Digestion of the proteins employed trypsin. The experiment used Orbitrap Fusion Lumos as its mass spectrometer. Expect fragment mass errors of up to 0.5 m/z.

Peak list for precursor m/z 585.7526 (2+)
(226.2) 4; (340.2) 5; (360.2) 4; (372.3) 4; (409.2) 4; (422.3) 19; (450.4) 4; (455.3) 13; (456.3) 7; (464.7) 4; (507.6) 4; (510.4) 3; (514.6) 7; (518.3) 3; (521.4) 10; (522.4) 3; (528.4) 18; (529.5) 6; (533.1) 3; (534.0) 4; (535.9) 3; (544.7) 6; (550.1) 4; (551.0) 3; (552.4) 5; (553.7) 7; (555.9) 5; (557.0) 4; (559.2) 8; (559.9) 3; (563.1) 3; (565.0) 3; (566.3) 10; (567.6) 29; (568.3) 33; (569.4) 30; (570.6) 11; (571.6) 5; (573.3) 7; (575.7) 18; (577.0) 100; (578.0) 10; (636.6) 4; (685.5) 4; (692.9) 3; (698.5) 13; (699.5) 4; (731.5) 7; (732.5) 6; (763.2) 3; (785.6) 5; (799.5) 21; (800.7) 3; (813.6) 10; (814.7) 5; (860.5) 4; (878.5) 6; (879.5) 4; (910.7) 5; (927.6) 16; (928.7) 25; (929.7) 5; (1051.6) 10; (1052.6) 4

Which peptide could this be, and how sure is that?
ELDDEFM[Oxidation]QK
Assignment confidence: confident

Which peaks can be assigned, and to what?
y3 at 422.3, y5 at 698.5, y6 at 813.6, y7 at 928.7, y8²⁺ at 521.4, y4-NH3 at 552.4, b3-H2O at 340.2, b4-H2O at 455.3, b6-H2O at 731.5, b7-H2O at 878.5, p-H2O²⁺ at 577.0, y5+i at 699.5, y6+i at 814.7, b7-H2O+i at 879.5, y7+i at 929.7

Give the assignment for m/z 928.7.
The peak at m/z 928.7 is the ion y7, which here means the last 7 residues (DDEFMQK), charge 1+.

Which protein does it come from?
LysM domain-containing protein (SELMODRAFT_446806, D8SUI8), residues 259 to 267; the same sequence is also encoded elsewhere (other genes: 1).